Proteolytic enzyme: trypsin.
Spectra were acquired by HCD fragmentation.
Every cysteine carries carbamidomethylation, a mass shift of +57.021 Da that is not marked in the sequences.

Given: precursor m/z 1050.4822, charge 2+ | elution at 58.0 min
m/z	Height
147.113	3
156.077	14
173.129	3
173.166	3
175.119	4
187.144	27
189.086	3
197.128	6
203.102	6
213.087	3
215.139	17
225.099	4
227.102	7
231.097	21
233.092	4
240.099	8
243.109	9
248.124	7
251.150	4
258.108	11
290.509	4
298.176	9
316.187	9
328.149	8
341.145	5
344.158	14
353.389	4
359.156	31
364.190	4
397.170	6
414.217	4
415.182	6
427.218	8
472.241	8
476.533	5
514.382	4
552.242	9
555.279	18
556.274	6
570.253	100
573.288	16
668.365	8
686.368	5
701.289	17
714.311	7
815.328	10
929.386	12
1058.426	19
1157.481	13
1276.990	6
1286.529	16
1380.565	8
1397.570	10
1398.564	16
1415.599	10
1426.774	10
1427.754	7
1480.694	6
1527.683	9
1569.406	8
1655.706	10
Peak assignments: 570.253 = y5 | 359.156 = int(TEQ) | 187.144 = a2 | 231.097 = int(TE) | 1058.426 = y9 | 555.279 = b5-H2O | 215.139 = b2 | 701.289 = y6 | 1286.529 = y11 | 1398.564 = y12-NH3 isotope | 573.288 = b5 | 156.077 = y1 | 344.158 = y3 | 1157.481 = y10 | 929.386 = y8 | 258.108 = int(EQ) | 1397.570 = y12-NH3 | 815.328 = y7 | 1655.706 = y14 | 298.176 = b3-H2O | 316.187 = b3 | 243.109 = y2 | 1527.683 = y13 | 552.242 = y5-H2O | 240.099 = int(EQ-H2O) | 427.218 = b4-H2O | 472.241 = int(ITEQ) | 328.149 = int(PET) | 668.365 = b6-H2O | 227.102 = int(PE) | 203.102 = int(TE-CO) | 415.182 = int(PETS) | 197.128 = b2-H2O | 341.145 = int(TEQ-H2O) | 686.368 = b6 | 225.099 = y2-H2O | 213.087 = int(TE-H2O) | 189.086 = int(TS)
Suggested sequence: TITEQIQEVENNMPETSH
Chance of being right: 99%
Lower-ranked matches: n/a
Formula: C86H138N24O35S
Mass error: +1.0 ppm
Intensity explained: 81%
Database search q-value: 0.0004
Measured neutral mass: 2098.950 Da